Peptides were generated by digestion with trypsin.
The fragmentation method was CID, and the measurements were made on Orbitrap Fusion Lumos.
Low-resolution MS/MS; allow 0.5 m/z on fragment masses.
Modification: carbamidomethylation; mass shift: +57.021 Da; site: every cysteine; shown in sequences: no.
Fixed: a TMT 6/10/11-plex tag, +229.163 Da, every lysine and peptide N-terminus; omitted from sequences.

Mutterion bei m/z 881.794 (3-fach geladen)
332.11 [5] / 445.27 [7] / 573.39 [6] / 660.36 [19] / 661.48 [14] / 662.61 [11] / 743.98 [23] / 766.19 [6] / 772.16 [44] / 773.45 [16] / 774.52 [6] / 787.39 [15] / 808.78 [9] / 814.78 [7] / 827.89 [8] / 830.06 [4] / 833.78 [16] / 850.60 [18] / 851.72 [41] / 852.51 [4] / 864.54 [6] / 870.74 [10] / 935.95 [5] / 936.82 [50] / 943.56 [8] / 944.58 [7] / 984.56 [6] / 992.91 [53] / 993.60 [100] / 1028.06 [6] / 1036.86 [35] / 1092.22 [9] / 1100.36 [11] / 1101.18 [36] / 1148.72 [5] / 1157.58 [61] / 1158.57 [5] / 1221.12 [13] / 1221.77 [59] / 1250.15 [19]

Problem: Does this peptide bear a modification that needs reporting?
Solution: No modification to report.

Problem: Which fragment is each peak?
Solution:
y3: 332.11
y5: 573.39
y6: 660.36
y7: 773.45
b12 2+: 787.39
b15 2+: 935.95
b16 2+: 992.91
b20 2+: 1221.12
b14-H2O 2+: 870.74
y20 2+ or b18 2+: 1100.36
y7 13C: 774.52

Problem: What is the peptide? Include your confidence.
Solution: SQGLSQLYHNQSQGLLSQLQGQ (very strong)